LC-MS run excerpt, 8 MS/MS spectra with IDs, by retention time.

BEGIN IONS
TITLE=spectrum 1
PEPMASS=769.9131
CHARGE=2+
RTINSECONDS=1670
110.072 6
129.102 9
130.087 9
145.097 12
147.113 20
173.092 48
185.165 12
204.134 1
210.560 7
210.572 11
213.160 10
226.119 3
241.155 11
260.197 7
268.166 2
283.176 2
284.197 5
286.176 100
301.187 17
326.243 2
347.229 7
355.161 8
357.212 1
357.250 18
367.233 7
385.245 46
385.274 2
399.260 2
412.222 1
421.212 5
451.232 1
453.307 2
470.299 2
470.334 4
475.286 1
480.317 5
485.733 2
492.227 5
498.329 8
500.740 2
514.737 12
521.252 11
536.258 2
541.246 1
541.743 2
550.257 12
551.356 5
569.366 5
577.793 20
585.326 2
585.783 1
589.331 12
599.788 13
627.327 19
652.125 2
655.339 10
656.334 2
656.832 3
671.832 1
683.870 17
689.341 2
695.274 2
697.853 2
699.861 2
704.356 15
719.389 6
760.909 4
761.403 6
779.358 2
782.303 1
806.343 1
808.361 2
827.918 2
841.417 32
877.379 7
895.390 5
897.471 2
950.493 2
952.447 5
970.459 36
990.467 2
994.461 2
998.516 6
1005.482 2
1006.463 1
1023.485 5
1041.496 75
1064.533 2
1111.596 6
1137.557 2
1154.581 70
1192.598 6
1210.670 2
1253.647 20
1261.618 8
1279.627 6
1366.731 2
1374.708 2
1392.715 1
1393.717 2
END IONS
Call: TALVIAEHDNQSIK - 99%
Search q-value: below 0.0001
Marked peaks:
| m/z | ion |
|---|---|
| 147.113 | y1 |
| 260.197 | y2 |
| 347.229 | y3 |
| 475.286 | y4 |
| 589.331 | y5 |
| 704.356 | y6 |
| 841.417 | y7 |
| 421.212 | y7 2+ |
| 970.459 | y8 |
| 485.733 | y8 2+ |
| 1041.496 | y9 |
| 521.252 | y9 2+ |
| 1154.581 | y10 |
| 577.793 | y10 2+ |
| 1253.647 | y11 |
| 627.327 | y11 2+ |
| 1366.731 | y12 |
| 683.870 | y12 2+ |
| 719.389 | y13 2+ |
| 173.092 | b2 |
| 286.176 | b3 |
| 385.245 | b4 |
| 498.329 | b5 |
| 569.366 | b6 |
| 950.493 | b9 |
| 1064.533 | b10 |
| 1192.598 | b11 |
| 1279.627 | b12 |
| 1392.715 | b13 |
| 129.102 | y1-H2O |
| 130.087 | y1-NH3 |
| 952.447 | y8-H2O |
| 1023.485 | y9-H2O |
| 1137.557 | y10-NH3 |
| 268.166 | b3-H2O |
| 367.233 | b4-H2O |
| 480.317 | b5-H2O |
| 551.356 | b6-H2O |
| 1261.618 | b12-H2O |
| 1374.708 | b13-H2O |
| 145.097 | a2 |
| 357.250 | a4 |
| 470.334 | a5 |
| 760.909 | precursor-H2O 2+ |
| 761.403 | precursor-NH3 2+ |
| 185.165 | int LV-CO |
| 213.160 | int LV |
| 284.197 | int ALV |
| 326.243 | int LVI |
| 451.232 | int IAEH |
| 110.072 | imm. H |
| 1393.717 | b13 13C |

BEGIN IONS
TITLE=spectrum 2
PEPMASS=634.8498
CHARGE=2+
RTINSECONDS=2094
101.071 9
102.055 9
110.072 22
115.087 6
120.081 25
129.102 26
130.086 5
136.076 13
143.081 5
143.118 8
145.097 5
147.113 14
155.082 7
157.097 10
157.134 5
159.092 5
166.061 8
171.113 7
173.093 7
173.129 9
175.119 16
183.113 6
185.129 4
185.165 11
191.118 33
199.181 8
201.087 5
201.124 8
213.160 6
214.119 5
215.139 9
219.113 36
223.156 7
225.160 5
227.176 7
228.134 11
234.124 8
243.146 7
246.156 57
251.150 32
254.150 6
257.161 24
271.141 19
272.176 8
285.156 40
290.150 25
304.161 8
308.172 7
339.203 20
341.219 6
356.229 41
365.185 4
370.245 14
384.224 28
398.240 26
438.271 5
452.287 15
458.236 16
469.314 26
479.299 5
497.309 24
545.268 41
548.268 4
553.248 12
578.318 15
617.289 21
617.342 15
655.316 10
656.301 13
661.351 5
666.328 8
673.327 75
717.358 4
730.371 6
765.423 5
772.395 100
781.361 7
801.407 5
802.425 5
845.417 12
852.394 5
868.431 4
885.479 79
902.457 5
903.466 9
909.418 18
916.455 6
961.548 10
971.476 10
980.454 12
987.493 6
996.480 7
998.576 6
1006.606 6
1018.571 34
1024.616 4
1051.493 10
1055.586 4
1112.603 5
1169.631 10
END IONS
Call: VGGGLLVQSPDAR - 99%
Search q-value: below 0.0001
Marked peaks:
| m/z | ion |
|---|---|
| 175.119 | y1 |
| 246.156 | y2 |
| 458.236 | y4 |
| 545.268 | y5 |
| 673.327 | y6 |
| 772.395 | y7 |
| 885.479 | y8 |
| 1055.586 | y10 |
| 1112.603 | y11 |
| 1169.631 | y12 |
| 157.097 | b2 |
| 214.119 | b3 |
| 271.141 | b4 |
| 384.224 | b5 |
| 497.309 | b6 |
| 655.316 | y6-H2O |
| 656.301 | y6-NH3 |
| 479.299 | b6-H2O |
| 129.102 | a2 |
| 243.146 | a4 |
| 356.229 | a5 |
| 469.314 | a6 |
| 228.134 | int GGL |
| 285.156 | int GGGL |
| 341.219 | int LVQ |
| 101.071 | imm. Q |
Likely co-fragmented peptide: AFAAGADIGMM[+15.9949]AK, charge 2, m/z 635.30; its peaks: y1 147.113, b2 219.113, b3 290.150, y3 365.185, y5 553.248, y6 666.328, b8 717.358, y7 781.361, y8 852.394, y9 909.418, y10 980.454, y11 1051.493

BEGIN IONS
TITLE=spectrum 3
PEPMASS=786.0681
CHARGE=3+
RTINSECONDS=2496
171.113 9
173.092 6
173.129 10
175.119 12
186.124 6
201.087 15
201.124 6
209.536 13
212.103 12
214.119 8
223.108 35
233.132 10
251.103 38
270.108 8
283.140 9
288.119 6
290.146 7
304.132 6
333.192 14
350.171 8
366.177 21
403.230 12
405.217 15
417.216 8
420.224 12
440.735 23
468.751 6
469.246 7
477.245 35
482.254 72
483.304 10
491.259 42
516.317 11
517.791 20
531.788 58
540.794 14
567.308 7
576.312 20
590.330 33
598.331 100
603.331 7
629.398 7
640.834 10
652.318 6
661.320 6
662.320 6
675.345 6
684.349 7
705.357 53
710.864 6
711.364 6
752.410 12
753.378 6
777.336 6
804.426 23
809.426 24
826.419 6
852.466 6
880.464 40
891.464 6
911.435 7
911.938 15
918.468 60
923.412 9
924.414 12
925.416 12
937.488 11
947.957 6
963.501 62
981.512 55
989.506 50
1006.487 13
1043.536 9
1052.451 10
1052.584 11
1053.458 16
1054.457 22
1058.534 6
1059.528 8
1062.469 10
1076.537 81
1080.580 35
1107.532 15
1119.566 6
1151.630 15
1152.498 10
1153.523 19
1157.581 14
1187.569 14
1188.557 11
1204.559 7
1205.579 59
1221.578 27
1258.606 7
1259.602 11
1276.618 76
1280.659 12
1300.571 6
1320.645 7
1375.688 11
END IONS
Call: LRNVDPGGATVAESANVDLGSWK - 99%
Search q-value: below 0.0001
Marked peaks:
| m/z | ion |
|---|---|
| 333.192 | y2 |
| 420.224 | y3 |
| 477.245 | y4 |
| 590.330 | y5 |
| 705.357 | y6 |
| 804.426 | y7 |
| 918.468 | y8 |
| 989.506 | y9 |
| 1076.537 | y10 |
| 1205.579 | y11 |
| 1276.618 | y12 |
| 1375.688 | y13 |
| 483.304 | b4 |
| 598.331 | b5 |
| 752.410 | b7 |
| 809.426 | b8 |
| 405.217 | b8 2+ |
| 880.464 | b9 |
| 440.735 | b9 2+ |
| 981.512 | b10 |
| 491.259 | b10 2+ |
| 1080.580 | b11 |
| 540.794 | b11 2+ |
| 576.312 | b12 2+ |
| 1280.659 | b13 |
| 640.834 | b13 2+ |
| 684.349 | b14 2+ |
| 826.419 | b17 2+ |
| 1058.534 | y10-H2O |
| 1187.569 | y11-H2O |
| 1188.557 | y11-NH3 |
| 1258.606 | y12-H2O |
| 1259.602 | y12-NH3 |
| 963.501 | b10-H2O |
| 482.254 | b10-H2O 2+ |
| 531.788 | b11-H2O 2+ |
| 567.308 | b12-H2O 2+ |
| 675.345 | b14-H2O 2+ |
| 710.864 | b15-H2O 2+ |
| 852.466 | a9 |
| 1052.584 | a11 |
| 171.113 | int VA |
| 173.092 | int AT |
| 173.129 | int TV-CO |
| 186.124 | int NV-CO |
| 201.087 | int AE |
| 201.124 | int TV |
| 212.103 | int PGG |
| 214.119 | int NV |
| 270.108 | int DPG |
| 283.140 | int PGGA |
| 288.119 | int AES |
| 711.364 | b15-H2O 2+ 13C |
| 1059.528 | y10-H2O 13C |

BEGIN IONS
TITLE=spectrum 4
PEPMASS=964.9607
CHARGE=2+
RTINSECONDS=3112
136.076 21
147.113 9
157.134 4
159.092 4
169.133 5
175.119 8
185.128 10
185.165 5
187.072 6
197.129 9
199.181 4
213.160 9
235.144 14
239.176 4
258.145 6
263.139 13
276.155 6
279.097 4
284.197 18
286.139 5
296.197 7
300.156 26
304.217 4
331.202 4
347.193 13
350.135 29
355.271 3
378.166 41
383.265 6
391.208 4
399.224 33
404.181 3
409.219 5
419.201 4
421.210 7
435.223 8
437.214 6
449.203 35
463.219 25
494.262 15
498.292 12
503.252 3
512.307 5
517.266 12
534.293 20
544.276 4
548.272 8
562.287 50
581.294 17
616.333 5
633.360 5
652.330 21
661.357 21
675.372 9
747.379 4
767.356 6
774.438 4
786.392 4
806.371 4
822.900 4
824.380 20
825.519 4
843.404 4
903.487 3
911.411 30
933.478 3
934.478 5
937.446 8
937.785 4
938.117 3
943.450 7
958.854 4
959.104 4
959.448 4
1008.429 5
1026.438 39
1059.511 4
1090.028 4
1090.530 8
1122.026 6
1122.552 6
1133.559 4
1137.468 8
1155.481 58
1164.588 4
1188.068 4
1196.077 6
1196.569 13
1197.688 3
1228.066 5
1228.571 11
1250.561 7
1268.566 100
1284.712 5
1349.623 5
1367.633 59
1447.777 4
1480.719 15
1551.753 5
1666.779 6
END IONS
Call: VYDALVLEDSGDASFAEK - 99%
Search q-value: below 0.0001
Marked peaks:
| m/z | ion |
|---|---|
| 147.113 | y1 |
| 276.155 | y2 |
| 347.193 | y3 |
| 494.262 | y4 |
| 581.294 | y5 |
| 652.330 | y6 |
| 767.356 | y7 |
| 824.380 | y8 |
| 911.411 | y9 |
| 1026.438 | y10 |
| 1155.481 | y11 |
| 1268.566 | y12 |
| 1367.633 | y13 |
| 1480.719 | y14 |
| 1551.753 | y15 |
| 1666.779 | y16 |
| 263.139 | b2 |
| 378.166 | b3 |
| 449.203 | b4 |
| 562.287 | b5 |
| 661.357 | b6 |
| 774.438 | b7 |
| 903.487 | b8 |
| 258.145 | y2-H2O |
| 806.371 | y8-H2O |
| 1008.429 | y10-H2O |
| 1137.468 | y11-H2O |
| 1250.561 | y12-H2O |
| 1349.623 | y13-H2O |
| 544.276 | b5-H2O |
| 235.144 | a2 |
| 421.210 | a4 |
| 534.293 | a5 |
| 633.360 | a6 |
| 157.134 | int AL-CO |
| 185.128 | int AL |
| 185.165 | int LV-CO |
| 187.072 | int DA |
| 213.160 | int LV |
| 279.097 | int YD |
| 284.197 | int ALV |
| 300.156 | int DAL |
| 350.135 | int YDA |
| 399.224 | int DALV |
| 463.219 | int YDAL |
| 136.076 | imm. Y |
Likely co-fragmented peptide: SVPVVYSGVTDPVAAQLVK, charge 2, m/z 965.04; its peaks: y8 825.519, y12 1197.688, y13 1284.712, y14 1447.777

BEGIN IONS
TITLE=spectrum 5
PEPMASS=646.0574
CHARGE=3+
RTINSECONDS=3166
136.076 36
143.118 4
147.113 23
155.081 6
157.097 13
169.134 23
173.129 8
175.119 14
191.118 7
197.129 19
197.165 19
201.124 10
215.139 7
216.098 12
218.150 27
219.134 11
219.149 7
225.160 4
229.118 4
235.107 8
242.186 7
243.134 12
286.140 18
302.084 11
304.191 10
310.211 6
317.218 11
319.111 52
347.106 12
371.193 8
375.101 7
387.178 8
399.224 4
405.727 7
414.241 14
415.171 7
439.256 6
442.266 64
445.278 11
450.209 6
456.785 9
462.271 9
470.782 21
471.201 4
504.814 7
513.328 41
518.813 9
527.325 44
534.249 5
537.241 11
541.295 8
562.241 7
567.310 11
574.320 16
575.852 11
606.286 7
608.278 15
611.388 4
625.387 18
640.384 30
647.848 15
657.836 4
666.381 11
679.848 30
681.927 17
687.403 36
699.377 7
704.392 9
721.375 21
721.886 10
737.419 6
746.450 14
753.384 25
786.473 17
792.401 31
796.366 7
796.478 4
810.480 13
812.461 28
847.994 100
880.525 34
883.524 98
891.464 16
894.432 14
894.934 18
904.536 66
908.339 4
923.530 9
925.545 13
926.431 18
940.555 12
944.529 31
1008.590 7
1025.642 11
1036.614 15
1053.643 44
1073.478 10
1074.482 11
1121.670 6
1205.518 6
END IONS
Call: KISNIRDLLPVLEQVAK - 99%
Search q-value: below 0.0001
Marked peaks:
| m/z | ion |
|---|---|
| 147.113 | y1 |
| 218.150 | y2 |
| 317.218 | y3 |
| 445.278 | y4 |
| 574.320 | y5 |
| 687.403 | y6 |
| 786.473 | y7 |
| 883.524 | y8 |
| 442.266 | y8 2+ |
| 847.994 | y15 2+ |
| 904.536 | y16 2+ |
| 242.186 | b2 |
| 414.241 | b7 2+ |
| 940.555 | b8 |
| 470.782 | b8 2+ |
| 1053.643 | b9 |
| 527.325 | b9 2+ |
| 575.852 | b10 2+ |
| 625.387 | b11 2+ |
| 681.927 | b12 2+ |
| 746.450 | b13 2+ |
| 810.480 | b14 2+ |
| 201.124 | y2-NH3 |
| 225.160 | b2-NH3 |
| 405.727 | b7-NH3 2+ |
| 923.530 | b8-NH3 |
| 462.271 | b8-NH3 2+ |
| 1036.614 | b9-NH3 |
| 518.813 | b9-NH3 2+ |
| 1025.642 | a9 |
| 640.384 | precursor-NH3 3+ |
| 169.134 | int PV-CO |
| 197.129 | int PV |
| 215.139 | int LE-CO |
| 229.118 | int DL |
| 243.134 | int LE |
| 310.211 | int LPV |
| 371.193 | int LEQ |
| 439.256 | int DLLP |
| 567.310 | int PVLEQ |
| 666.381 | int PVLEQV |

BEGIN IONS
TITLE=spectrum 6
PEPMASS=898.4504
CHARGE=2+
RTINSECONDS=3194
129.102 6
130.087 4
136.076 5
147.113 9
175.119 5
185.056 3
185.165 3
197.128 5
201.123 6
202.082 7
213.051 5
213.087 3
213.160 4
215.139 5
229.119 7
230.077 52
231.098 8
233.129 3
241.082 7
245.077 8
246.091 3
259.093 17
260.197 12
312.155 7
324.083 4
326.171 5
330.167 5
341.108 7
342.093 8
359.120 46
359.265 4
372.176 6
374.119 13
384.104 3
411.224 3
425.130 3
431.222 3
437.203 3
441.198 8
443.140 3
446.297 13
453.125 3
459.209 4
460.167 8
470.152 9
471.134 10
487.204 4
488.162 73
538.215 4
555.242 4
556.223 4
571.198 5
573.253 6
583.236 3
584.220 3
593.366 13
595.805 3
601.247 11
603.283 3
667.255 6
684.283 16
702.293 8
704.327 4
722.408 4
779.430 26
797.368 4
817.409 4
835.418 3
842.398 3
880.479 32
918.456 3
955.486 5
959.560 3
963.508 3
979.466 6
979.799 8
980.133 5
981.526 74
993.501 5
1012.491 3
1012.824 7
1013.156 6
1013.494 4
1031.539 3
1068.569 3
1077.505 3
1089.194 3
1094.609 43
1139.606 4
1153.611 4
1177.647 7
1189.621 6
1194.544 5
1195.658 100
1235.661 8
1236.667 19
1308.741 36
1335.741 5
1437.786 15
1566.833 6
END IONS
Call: NDEEITLTTGEFSVLK - 99%
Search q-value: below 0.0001
Marked peaks:
| m/z | ion |
|---|---|
| 147.113 | y1 |
| 260.197 | y2 |
| 359.265 | y3 |
| 446.297 | y4 |
| 593.366 | y5 |
| 722.408 | y6 |
| 779.430 | y7 |
| 880.479 | y8 |
| 981.526 | y9 |
| 1094.609 | y10 |
| 1195.658 | y11 |
| 1308.741 | y12 |
| 1437.786 | y13 |
| 1566.833 | y14 |
| 230.077 | b2 |
| 359.120 | b3 |
| 488.162 | b4 |
| 601.247 | b5 |
| 702.293 | b6 |
| 129.102 | y1-H2O |
| 130.087 | y1-NH3 |
| 963.508 | y9-H2O |
| 1177.647 | y11-H2O |
| 213.051 | b2-NH3 |
| 341.108 | b3-H2O |
| 342.093 | b3-NH3 |
| 470.152 | b4-H2O |
| 471.134 | b4-NH3 |
| 583.236 | b5-H2O |
| 584.220 | b5-NH3 |
| 684.283 | b6-H2O |
| 797.368 | b7-H2O |
| 202.082 | a2 |
| 460.167 | a4 |
| 573.253 | a5 |
| 185.165 | int VL-CO |
| 197.128 | int IT-H2O |
| 213.160 | int VL |
| 215.139 | int IT |
| 231.098 | int EE-CO |
| 241.082 | int EE-H2O |
| 245.077 | int DE |
| 259.093 | int EE |
| 372.176 | int EEI |
| 374.119 | int DEE |
| 487.204 | int DEEI |

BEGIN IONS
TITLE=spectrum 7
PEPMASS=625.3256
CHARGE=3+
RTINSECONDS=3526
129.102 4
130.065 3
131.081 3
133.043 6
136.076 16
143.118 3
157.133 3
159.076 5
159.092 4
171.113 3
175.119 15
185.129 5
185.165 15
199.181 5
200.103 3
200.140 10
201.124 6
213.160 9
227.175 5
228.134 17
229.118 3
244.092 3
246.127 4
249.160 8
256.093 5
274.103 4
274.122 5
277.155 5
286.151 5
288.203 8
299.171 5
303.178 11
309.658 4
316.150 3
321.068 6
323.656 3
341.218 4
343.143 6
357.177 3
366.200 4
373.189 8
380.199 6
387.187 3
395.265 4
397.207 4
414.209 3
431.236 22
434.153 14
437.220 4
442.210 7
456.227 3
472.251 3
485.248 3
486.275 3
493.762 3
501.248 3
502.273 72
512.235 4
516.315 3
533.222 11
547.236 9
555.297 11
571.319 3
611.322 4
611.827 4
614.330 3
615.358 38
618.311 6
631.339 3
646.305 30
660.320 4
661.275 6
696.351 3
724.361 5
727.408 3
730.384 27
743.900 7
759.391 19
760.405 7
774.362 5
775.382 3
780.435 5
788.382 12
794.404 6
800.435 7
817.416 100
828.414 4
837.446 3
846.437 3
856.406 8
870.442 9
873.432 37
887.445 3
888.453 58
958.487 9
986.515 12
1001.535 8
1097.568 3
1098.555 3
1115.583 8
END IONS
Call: VLC[+57.0215]C[+57.0215]IINIASDIAQQR - 99%
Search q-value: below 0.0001
Marked peaks:
| m/z | ion |
|---|---|
| 175.119 | y1 |
| 303.178 | y2 |
| 431.236 | y3 |
| 502.273 | y4 |
| 615.358 | y5 |
| 730.384 | y6 |
| 817.416 | y7 |
| 888.453 | y8 |
| 1001.535 | y9 |
| 1115.583 | y10 |
| 213.160 | b2 |
| 373.189 | b3 |
| 533.222 | b4 |
| 646.305 | b5 |
| 759.391 | b6 |
| 873.432 | b7 |
| 986.515 | b8 |
| 286.151 | y2-NH3 |
| 414.209 | y3-NH3 |
| 485.248 | y4-NH3 |
| 870.442 | y8-H2O |
| 1097.568 | y10-H2O |
| 1098.555 | y10-NH3 |
| 856.406 | b7-NH3 |
| 185.165 | a2 |
| 618.311 | a5 |
| 131.081 | int AS-CO |
| 157.133 | int IA-CO |
| 159.076 | int AS |
| 185.129 | int IA |
| 199.181 | int II-CO |
| 200.103 | int AQ |
| 200.140 | int IN-CO |
| 201.124 | int DI-CO |
| 227.175 | int II |
| 228.134 | int IN |
| 229.118 | int DI |
| 246.127 | int LC[+57.0215]-CO |
| 256.093 | int ASD-H2O |
| 274.103 | int ASD |
| 274.122 | int LC[+57.0215] |
| 299.171 | int NIA |
| 316.150 | int SDI |
| 321.068 | int C[+57.0215]C[+57.0215] |
| 341.218 | int IIN |
| 387.187 | int IASD |
| 434.153 | int LC[+57.0215]C[+57.0215] |
| 501.248 | int C[+57.0215]IIN |
| 547.236 | int LC[+57.0215]C[+57.0215]I |
| 133.043 | imm. C(cam) |

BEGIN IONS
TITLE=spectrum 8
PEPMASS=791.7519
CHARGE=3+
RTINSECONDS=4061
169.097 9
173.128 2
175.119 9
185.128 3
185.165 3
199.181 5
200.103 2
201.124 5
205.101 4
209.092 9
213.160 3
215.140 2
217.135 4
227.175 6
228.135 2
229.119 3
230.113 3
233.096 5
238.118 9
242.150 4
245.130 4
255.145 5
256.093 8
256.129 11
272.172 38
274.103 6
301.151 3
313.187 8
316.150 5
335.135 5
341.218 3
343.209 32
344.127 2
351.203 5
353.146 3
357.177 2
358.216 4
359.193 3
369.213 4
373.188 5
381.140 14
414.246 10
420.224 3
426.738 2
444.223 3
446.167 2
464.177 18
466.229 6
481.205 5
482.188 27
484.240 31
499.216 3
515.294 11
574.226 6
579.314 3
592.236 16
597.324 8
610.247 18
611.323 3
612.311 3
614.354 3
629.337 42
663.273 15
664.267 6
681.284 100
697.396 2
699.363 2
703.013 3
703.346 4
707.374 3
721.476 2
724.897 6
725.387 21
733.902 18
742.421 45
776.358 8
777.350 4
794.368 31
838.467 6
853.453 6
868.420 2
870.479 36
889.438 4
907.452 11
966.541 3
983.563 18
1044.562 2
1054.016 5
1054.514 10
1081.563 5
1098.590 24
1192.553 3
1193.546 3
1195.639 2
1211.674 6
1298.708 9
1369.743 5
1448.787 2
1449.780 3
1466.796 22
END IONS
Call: [-17.0265]-QPGDTQALIPASLDLQLNTAAPR - 99%
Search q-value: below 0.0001
Marked peaks:
| m/z | ion |
|---|---|
| 175.119 | y1 |
| 272.172 | y2 |
| 343.209 | y3 |
| 414.246 | y4 |
| 515.294 | y5 |
| 629.337 | y6 |
| 742.421 | y7 |
| 870.479 | y8 |
| 983.563 | y9 |
| 1098.590 | y10 |
| 1211.674 | y11 |
| 1298.708 | y12 |
| 1369.743 | y13 |
| 1466.796 | y14 |
| 733.902 | y14 2+ |
| 209.092 | b2 |
| 381.140 | b4 |
| 482.188 | b5 |
| 610.247 | b6 |
| 681.284 | b7 |
| 794.368 | b8 |
| 907.452 | b9 |
| 255.145 | y2-NH3 |
| 611.323 | y6-H2O |
| 612.311 | y6-NH3 |
| 725.387 | y7-NH3 |
| 853.453 | y8-NH3 |
| 426.738 | y8-H2O 2+ |
| 966.541 | y9-NH3 |
| 1081.563 | y10-NH3 |
| 1448.787 | y14-H2O |
| 1449.780 | y14-NH3 |
| 724.897 | y14-H2O 2+ |
| 838.467 | y16-NH3 2+ |
| 464.177 | b5-H2O |
| 592.236 | b6-H2O |
| 663.273 | b7-H2O |
| 776.358 | b8-H2O |
| 889.438 | b9-H2O |
| 238.118 | a3 |
| 353.146 | a4 |
| 169.097 | int PA |
| 173.128 | int SL-CO |
| 185.128 | int AL |
| 199.181 | int LI-CO |
| 200.103 | int QA |
| 201.124 | int SL |
| 227.175 | int LI |
| 228.135 | int LN |
| 229.119 | int LD |
| 230.113 | int TQ |
| 242.150 | int LQ |
| 256.093 | int GDT-H2O |
| 256.129 | int PAS |
| 274.103 | int GDT |
| 301.151 | int TQA |
| 313.187 | int QAL |
| 316.150 | int SLD |
| 357.177 | int DLQ |
| 369.213 | int IPAS |
| 484.240 | int PASLD |
| 499.216 | int PGDTQ |
| 597.324 | int PASLDL |

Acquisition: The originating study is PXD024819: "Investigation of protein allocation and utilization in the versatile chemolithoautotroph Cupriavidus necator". The sample material stems from Cupriavidus necator H16. Conditions of this sample: strain: H16 (DSM 428); genome: GCA_000009285.2; material: whole cells; setting: chemostat steady state; medium: minimal medium, ammonium limitation (fructose carbon source); dilution rate: 0.20 per hour. Digestion was done with trypsin. For these measurements the instrument was Q Exactive HF and fragmentation was done by HCD.